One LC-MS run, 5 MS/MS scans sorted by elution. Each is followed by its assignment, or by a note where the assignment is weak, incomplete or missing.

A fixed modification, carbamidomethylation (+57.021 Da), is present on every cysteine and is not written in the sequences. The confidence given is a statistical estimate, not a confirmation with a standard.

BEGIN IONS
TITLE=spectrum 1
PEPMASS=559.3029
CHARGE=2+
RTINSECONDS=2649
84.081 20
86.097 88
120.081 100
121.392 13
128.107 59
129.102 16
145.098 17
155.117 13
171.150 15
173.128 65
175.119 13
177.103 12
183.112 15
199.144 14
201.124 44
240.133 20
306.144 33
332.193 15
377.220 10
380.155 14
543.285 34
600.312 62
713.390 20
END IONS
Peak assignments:
120.081  Imm-F
86.097  Imm-L/I
173.128  a(2)
600.312  y(7)
201.124  b(2)
543.285  y(6)
306.144  internal-TGF
713.390  y(8)
84.081  Imm-K-NH3
240.133  b(3)-H2O
129.102  y(1)-H2O
183.112  b(2)-H2O
332.193  y(4)
Best match: VTGFLGPNGAGK
Probability correct: 0.90

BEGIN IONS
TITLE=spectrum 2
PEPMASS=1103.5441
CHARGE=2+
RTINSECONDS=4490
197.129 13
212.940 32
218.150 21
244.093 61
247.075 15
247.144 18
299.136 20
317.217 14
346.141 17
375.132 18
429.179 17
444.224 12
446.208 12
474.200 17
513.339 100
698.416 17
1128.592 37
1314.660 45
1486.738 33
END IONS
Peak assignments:
513.339  y(5)
244.093  b(3)
1314.660  y(16)
1128.592  y(14)
1486.738  y(18)
218.150  y(2)
375.132  b(4)
247.144  internal-VF
474.200  b(5)
346.141  internal-DMV
698.416  y(8)
247.075  internal-DM
317.217  y(3)
197.129  internal-PV
446.208  a(5)
Best match: GADMVFVTAGEGGGTGTGGAPVVAK
Probability correct: 0.90

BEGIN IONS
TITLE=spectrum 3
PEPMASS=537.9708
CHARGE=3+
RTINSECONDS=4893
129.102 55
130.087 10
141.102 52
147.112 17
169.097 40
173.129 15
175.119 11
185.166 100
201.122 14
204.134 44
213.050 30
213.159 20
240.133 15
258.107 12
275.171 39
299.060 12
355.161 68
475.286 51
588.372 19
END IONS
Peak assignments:
185.166  a(2)
355.161  internal-PAAD
129.102  y(1)-H2O
141.102  internal-PA-CO
475.286  y(5)
204.134  y(2)
169.097  internal-PA
275.171  y(3)
213.159  b(2)
588.372  y(6)
147.112  y(1)
173.129  internal-LS-CO
240.133  internal-PAA
201.122  internal-LS
258.107  internal-EQ
130.087  y(1)-NH3
Best match: VIPAADLSEQISLAGK
Probability correct: 0.90

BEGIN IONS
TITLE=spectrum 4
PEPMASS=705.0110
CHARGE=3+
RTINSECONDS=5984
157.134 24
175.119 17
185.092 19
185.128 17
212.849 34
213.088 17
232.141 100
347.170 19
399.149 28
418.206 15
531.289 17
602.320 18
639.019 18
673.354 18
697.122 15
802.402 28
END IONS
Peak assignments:
232.141  y(2)
399.149  internal-PDAD
802.402  y(8)
157.134  internal-LA-CO
347.170  y(3)
185.092  internal-PD-CO
673.354  y(7)
602.320  y(6)
531.289  y(5)
175.119  y(1)
185.128  internal-LA
213.088  internal-PD
418.206  y(4)
Best match: EMLALAGQPDADVEAALADGR
Probability correct: 0.90

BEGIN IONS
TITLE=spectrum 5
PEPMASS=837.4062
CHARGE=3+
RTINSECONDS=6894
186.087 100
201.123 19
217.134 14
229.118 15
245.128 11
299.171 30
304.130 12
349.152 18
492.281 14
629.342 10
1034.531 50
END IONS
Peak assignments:
186.087  b(2)
201.123  internal-LD-CO
349.152  b(3)
229.118  internal-LD
492.281  y(4)
217.134  internal-FP-CO
245.128  internal-FP
629.342  y(5)
Best match: ANYFPFTEPSAELDLWHPTFK
Probability correct: 0.60

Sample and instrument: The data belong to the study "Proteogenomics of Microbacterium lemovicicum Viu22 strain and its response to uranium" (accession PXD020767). Taxonomy: Microbacterium sp. LEw-1055. Sample conditions: strain: Viu22. Protease: trypsin. Spectrometer: Q Exactive HF.